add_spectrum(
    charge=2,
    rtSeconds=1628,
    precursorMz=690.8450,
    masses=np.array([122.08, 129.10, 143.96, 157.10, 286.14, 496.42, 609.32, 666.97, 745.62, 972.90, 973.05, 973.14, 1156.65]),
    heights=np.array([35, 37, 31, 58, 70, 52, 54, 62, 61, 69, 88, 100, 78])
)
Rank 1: GVEVQQMVDFTK
Assignment confidence: 90%
Calculated mass: 1379.6755 Da
Mass error: -0.0 ppm
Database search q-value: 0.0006
Protein match: Acetyl-CoA synthetase (SS50377_17557, K7R1J6)
Protein positions: 585-596
Taxon: Spironucleus salmonicida
Labelled peaks:
ion	m/z
a2	129.10
b2	157.10
b3	286.14
y5	609.32

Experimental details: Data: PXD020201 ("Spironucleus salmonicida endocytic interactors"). The sample under study is from Spironucleus salmonicida. Sample details: extract: native anti-HA co-immunoprecipitation eluate. Proteolytic enzyme: trypsin. Data were collected on Orbitrap Fusion Lumos.